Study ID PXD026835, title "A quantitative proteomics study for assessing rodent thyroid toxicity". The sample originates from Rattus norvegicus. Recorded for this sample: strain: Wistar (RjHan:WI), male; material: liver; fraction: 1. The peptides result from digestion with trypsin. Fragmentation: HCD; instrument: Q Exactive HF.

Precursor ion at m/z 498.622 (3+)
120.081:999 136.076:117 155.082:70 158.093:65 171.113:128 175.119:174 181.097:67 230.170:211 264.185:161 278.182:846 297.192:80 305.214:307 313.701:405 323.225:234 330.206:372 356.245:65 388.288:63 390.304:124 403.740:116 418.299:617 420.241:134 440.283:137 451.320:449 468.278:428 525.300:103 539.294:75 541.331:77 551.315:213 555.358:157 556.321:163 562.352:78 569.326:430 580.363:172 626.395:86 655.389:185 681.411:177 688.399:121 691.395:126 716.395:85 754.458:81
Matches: {"(+304.21)-YTFPTEK(+304.21)": "98%"}
Modified residues: a TMTpro tag on the N-terminus and a TMTpro tag on K7; Theoretical neutral mass: 1492.8423 Da; Bond coverage: 6 of 6; Protein match: Guanine deaminase (Gda, Q9WTT6); Taxon: Rattus norvegicus; Neutral mass: 1492.844 Da
What each peak is: 120.081 immonium F, 451.320 y1, 569.326 b2, 468.278 b1, 305.214 tag ion, 551.315 b2-H2O, 681.411 y3, 580.363 y2, 440.283 a1, 688.399 a3, 136.076 immonium Y, 716.395 b3, 562.352 y2-H2O, 541.331 a2